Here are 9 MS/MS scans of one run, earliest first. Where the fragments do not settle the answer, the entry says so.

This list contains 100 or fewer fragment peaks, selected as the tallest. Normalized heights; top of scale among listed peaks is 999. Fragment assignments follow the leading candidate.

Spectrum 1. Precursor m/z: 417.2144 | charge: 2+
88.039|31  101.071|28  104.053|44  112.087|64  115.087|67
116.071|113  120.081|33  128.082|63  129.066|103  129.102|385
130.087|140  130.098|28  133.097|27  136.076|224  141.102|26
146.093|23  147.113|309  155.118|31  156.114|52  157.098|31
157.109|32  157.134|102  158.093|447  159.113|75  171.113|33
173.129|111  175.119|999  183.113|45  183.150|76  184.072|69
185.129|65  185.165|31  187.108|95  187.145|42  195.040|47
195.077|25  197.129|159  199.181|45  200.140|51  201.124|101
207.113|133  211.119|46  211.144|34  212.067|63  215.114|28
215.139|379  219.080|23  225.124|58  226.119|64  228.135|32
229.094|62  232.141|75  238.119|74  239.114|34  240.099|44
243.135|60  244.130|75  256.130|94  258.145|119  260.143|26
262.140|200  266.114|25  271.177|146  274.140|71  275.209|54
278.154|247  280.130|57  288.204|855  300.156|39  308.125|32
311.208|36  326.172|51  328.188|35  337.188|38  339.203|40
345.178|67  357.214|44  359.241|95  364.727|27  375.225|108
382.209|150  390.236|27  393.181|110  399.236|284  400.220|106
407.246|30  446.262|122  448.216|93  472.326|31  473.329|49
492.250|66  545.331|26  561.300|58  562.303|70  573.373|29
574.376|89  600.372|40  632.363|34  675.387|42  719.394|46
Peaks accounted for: 88.039 = immonium D; 104.053 = immonium M; 129.102 = y1-H2O; 130.087 = y1-NH3; 147.113 = y1; 212.067 = b2-NH3; 229.094 = b2; 260.143 = y2-H2O; 278.154 = y2; 393.181 = y3; 492.250 = y4
Call: NNIVDMK - 85%
Mods: none; Cleavages seen: 5 of 6; Protein: Replicative DNA helicase (dnaB, D5RCV0); Organism: Fusobacterium nucleatum; Measured neutral mass: 832.414 Da
Likely co-fragmented peptide: LSSVALDK, 2+, precursor 416.74. Ions: 201.124 = b2; 262.140 = y2; 375.225 = y3; 446.262 = y4; 545.331 = y5; 632.363 = y6; 719.394 = y7

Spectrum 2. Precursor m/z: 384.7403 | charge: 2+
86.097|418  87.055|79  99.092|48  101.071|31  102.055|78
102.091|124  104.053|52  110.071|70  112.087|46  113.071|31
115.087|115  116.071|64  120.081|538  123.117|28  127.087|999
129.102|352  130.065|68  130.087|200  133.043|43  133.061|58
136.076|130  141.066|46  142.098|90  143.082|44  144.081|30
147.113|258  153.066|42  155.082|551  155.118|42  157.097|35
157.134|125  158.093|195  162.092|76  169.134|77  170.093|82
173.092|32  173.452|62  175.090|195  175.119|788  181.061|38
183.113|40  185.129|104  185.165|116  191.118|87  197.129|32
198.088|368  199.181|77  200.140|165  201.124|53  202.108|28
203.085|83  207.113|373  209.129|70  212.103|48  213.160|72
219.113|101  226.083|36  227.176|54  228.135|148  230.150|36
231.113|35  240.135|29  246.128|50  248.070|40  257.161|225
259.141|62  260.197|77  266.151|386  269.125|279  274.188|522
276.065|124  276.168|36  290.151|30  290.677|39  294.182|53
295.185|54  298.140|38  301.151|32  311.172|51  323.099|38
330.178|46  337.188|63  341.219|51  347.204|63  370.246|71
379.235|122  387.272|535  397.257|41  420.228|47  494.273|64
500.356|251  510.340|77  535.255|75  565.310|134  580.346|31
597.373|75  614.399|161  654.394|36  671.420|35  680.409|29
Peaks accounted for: none made
Call: unassigned
Measured neutral mass: 767.466 Da

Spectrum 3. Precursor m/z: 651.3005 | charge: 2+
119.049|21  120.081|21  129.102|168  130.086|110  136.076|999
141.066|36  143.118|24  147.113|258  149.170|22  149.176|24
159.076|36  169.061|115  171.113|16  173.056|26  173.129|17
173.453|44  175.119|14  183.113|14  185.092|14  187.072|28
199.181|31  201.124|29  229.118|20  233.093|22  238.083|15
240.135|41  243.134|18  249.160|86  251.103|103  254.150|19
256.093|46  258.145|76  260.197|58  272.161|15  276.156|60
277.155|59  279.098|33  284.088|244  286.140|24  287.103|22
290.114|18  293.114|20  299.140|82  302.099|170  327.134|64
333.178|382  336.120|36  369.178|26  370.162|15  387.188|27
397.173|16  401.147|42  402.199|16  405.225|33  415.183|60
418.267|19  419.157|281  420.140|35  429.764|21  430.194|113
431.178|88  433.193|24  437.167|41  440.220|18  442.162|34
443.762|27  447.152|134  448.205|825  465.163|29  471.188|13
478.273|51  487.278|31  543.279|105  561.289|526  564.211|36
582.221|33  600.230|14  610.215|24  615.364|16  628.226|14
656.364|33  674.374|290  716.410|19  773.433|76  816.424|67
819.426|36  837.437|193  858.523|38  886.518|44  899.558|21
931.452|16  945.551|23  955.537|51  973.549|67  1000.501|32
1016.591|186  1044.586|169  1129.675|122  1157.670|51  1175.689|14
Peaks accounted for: none made
Call: unknown
Measured neutral mass: 1300.586 Da

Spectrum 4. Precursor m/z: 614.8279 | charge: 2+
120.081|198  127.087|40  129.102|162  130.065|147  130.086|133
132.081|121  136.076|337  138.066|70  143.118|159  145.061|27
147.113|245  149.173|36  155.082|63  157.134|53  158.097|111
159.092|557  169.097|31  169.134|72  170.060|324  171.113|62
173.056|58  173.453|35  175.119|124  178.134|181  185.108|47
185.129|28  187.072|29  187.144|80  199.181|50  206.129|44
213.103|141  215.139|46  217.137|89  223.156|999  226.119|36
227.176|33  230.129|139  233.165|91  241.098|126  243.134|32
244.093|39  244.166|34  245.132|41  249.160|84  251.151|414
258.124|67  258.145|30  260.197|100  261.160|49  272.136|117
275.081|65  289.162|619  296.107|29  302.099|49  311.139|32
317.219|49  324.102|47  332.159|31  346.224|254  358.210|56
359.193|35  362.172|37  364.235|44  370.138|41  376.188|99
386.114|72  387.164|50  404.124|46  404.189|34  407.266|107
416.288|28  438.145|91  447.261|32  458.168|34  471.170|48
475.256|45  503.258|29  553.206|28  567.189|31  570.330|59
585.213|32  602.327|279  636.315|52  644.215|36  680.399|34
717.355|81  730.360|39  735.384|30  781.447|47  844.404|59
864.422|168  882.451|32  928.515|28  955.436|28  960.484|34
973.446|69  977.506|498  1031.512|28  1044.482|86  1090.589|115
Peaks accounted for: none made
Call: no peptide assigned
Measured neutral mass: 1227.641 Da
Some peaks fit a peptide that may have been co-isolated: HILFDVVDNR, 2+, precursor 614.33. Ions: 175.119 = y1; 251.151 = b2; 289.162 = y2; 364.235 = b3; 404.189 = y3; 503.258 = y4; 602.327 = y5; 717.355 = y6; 864.422 = y7; 977.506 = y8; 1090.589 = y9

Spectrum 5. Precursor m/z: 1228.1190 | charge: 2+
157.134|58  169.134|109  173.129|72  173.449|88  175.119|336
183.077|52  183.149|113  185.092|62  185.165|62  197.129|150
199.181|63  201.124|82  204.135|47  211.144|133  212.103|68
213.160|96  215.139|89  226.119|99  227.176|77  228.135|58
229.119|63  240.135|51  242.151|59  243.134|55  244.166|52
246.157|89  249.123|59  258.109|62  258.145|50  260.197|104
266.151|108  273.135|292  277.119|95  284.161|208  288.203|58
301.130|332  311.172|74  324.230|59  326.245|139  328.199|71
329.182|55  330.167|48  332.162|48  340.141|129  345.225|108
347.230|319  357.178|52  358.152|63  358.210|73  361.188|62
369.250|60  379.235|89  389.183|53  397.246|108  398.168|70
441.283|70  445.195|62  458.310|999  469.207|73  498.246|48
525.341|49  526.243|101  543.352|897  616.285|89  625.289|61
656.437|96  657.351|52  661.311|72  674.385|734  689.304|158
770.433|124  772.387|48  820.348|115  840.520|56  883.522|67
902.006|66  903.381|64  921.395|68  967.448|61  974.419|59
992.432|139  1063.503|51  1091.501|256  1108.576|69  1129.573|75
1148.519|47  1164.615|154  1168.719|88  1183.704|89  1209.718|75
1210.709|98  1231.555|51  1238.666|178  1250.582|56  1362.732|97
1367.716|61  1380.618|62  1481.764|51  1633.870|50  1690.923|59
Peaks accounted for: none made
Call: unidentified
Measured neutral mass: 2454.223 Da
Some peaks fit a peptide that may have been co-isolated: HYGPAYMTAVGTMSSAATLPVSLK, 2+, precursor 1227.12. Ions: 260.197 = y2; 301.130 = b2; 347.230 = y3; 358.152 = b3; 526.243 = b5; 543.352 = y5; 656.437 = y6; 689.304 = b6; 820.348 = b7; 921.395 = b8; 992.432 = b9; 1091.501 = b10; 1148.519 = b11; 1362.732 = y14

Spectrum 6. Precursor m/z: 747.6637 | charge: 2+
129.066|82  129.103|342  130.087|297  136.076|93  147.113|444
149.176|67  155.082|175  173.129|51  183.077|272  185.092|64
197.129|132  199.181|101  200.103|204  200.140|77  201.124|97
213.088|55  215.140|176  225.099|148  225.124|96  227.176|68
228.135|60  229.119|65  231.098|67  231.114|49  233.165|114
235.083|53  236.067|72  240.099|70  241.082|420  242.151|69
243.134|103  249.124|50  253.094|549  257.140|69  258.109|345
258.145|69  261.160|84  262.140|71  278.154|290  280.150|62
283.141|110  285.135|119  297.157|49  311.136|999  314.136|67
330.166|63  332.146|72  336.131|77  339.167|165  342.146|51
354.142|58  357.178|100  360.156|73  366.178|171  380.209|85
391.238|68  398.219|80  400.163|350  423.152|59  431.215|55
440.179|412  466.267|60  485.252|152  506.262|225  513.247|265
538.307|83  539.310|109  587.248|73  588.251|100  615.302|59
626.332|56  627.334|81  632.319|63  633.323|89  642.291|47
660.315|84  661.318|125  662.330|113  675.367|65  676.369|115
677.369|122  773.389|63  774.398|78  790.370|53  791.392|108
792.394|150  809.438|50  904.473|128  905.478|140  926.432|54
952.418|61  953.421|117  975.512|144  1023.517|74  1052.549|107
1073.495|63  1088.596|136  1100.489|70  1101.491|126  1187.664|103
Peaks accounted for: none made
Call: no peptide assigned
Measured neutral mass: 1493.313 Da

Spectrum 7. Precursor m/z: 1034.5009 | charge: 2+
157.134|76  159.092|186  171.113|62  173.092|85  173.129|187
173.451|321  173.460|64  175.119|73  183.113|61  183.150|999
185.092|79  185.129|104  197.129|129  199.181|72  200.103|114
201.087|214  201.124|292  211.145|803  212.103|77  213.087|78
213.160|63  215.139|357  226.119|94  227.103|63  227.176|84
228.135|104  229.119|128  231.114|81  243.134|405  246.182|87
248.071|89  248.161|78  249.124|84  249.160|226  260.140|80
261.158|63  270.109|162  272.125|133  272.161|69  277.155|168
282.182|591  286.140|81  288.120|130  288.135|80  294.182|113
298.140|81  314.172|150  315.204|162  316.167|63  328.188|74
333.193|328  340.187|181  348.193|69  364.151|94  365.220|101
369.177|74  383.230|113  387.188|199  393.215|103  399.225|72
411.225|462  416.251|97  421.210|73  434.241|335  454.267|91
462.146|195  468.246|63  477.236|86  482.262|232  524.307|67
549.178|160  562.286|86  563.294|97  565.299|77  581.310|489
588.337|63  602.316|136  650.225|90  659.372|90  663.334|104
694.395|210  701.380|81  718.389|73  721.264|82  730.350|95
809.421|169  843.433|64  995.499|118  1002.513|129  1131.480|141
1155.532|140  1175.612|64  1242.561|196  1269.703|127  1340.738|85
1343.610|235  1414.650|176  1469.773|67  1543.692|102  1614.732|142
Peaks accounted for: none made
Call: no peptide assigned
Measured neutral mass: 2066.987 Da
Some peaks fit a peptide that may have been co-isolated: LEPLAEATSC[+57.0215]WDIFTWK, 2+, precursor 1034.00. Ions: 243.134 = b2; 333.193 = y2; 340.187 = b3; 434.241 = y3; 524.307 = b5; 581.310 = y4; 694.395 = y5; 809.421 = y6; 995.499 = y7; 1155.532 = y8; 1242.561 = y9; 1343.610 = y10; 1414.650 = y11; 1543.692 = y12; 1614.732 = y13

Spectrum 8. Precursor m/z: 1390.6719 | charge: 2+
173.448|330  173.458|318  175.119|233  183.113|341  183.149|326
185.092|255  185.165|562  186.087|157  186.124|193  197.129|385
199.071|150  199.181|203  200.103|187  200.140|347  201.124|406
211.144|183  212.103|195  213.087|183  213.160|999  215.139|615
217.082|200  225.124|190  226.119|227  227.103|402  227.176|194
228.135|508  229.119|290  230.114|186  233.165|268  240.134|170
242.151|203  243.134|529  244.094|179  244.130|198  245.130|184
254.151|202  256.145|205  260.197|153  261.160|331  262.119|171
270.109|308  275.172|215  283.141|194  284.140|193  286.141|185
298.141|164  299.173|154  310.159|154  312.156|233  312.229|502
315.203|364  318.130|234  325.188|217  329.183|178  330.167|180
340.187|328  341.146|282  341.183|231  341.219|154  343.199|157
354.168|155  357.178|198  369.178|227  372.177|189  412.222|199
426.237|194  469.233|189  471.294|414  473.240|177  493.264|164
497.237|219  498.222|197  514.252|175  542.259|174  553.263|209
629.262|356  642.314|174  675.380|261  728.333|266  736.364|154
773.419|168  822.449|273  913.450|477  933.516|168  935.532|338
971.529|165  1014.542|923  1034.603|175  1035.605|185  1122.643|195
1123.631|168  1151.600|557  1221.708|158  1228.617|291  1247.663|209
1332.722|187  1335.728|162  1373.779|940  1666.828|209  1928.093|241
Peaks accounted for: none made
Call: not identified
Measured neutral mass: 2779.329 Da

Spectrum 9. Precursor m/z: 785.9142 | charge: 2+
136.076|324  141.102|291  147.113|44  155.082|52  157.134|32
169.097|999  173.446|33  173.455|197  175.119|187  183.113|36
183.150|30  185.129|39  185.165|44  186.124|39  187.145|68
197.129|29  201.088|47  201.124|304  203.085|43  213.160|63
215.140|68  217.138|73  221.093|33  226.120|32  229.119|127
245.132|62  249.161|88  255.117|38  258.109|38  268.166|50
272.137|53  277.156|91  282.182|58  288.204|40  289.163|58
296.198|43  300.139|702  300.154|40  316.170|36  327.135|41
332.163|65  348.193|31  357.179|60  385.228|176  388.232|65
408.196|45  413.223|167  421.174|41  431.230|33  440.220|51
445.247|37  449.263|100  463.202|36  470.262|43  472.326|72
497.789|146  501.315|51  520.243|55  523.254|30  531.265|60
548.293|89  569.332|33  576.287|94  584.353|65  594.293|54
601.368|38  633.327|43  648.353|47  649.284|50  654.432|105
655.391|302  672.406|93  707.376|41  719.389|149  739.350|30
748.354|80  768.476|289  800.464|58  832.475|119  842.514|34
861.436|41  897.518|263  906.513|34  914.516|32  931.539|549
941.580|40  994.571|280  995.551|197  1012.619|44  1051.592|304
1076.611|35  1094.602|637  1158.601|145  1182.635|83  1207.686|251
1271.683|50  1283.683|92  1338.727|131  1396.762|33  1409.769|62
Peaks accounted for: none made
Call: none found
Measured neutral mass: 1569.814 Da
Some peaks fit a peptide that may have been co-isolated: DLYGAEVIVITMGPPQAEAILR, 3+, precursor 786.09. Ions: 175.119 = y1; 229.119 = b2; 288.204 = y2; 472.326 = y4; 520.243 = b5; 601.368 = y5; 649.284 = b6; 672.406 = y6; 748.354 = b7; 800.464 = y7; 861.436 = b8; 897.518 = y8; 994.571 = y9; 1051.592 = y10; 1182.635 = y11; 1283.683 = y12; 1396.762 = y13

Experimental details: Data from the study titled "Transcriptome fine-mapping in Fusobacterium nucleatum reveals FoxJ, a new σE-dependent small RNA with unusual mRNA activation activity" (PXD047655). Sample: Fusobacterium nucleatum subsp. nucleatum ATCC 23726. The sample: strain: ATCC 23726; material: cells; genome: NZ_CP028109.1. Digestion protease: trypsin. Acquired on Orbitrap Fusion with HCD.